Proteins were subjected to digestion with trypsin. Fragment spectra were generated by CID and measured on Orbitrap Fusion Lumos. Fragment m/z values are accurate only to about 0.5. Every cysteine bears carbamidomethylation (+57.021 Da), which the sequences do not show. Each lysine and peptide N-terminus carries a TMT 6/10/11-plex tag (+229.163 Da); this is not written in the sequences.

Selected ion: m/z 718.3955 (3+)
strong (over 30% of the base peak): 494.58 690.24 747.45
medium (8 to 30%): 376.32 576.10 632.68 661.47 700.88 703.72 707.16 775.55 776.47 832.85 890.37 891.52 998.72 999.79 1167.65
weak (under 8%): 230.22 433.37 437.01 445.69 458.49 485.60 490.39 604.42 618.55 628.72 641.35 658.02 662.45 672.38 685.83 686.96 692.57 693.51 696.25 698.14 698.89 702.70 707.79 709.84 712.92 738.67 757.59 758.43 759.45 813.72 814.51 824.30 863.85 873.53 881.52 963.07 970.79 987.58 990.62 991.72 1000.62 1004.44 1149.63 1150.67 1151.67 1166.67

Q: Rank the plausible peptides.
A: LRPIYDYLDNGNNK (0.99)

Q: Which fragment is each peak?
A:
690.24	b(9)^2+
494.58	b(6)^2+
661.47	y(4)
775.55	y(5) or b(11)^2+
632.68	b(8)^2+
576.10	b(7)^2+
890.37	y(6)
832.85	b(12)^2+
891.52	y(6) isotope
376.32	y(1)
1166.67	y(8)
490.39	y(2)
1150.67	b(7)
604.42	y(3)
758.43	y(5)-NH3
662.45	y(4) isotope
692.57	b(4)-NH3
1149.63	y(8)-NH3
1151.67	b(7) isotope
759.45	y(5)-NH3 isotope
641.35	y(9)^2+
873.53	y(6)-NH3
987.58	b(6)

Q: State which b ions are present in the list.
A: b6, b7, b8, b9 and b12.

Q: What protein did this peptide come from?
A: N-alpha-acetyltransferase 25, NatB auxiliary subunit (NAA25, Q14CX7), residues 15 to 28.

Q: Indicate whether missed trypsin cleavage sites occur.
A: No.